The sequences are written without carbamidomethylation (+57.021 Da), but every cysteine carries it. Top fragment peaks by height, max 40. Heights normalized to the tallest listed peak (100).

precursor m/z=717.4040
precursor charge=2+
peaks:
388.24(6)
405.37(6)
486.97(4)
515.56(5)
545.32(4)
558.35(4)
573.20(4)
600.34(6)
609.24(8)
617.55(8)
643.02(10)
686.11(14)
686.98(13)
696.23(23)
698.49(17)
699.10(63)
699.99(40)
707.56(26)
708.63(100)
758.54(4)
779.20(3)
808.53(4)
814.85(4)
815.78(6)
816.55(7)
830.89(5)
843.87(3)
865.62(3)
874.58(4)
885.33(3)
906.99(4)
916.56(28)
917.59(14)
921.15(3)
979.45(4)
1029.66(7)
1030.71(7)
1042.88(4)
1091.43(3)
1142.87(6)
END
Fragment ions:
558.35 y5
916.56 y8 +TQE
1029.66 y9 +I
515.56 y9 2+
1142.87 y10 +I
405.37 b3 +QYI
388.24 b3-NH3
708.63 parent-H2O 2+
917.59 y8 13C
Best hit: QYIITQEQGLLK
Probability: 99%
PTMs: none | Elemental formula: C65H108N16O20 | Cleavages seen: 4 of 11 | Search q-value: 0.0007 | Precursor neutral mass: 1432.793 Da | Order not fixed by the main ion series: Q1-Y2, T5-E7, Q8-K12

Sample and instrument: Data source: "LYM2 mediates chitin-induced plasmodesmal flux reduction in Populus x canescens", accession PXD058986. organism=Populus tremula x Populus alba. The study asks whether poplar LYM2 paralogs and PcLYM2-2 splice variants are made as proteins and bind chitin. Leaf protein extracts of soil-grown grey poplar were enriched on chitin magnetic beads, and the pull-downs were separated by SDS-PAGE, digested in-gel and analysed by LC-MS/MS; there is no control group. Sample details: strain: INRA 717-1B4; material: leaf; extract: chitin bead affinity pull-down, SDS-PAGE gel slice in-gel tryptic digest. Proteolysis: trypsin. The instrument in this experiment was LTQ Orbitrap Velos. Fragment masses are of low resolution, good to about 0.5 m/z.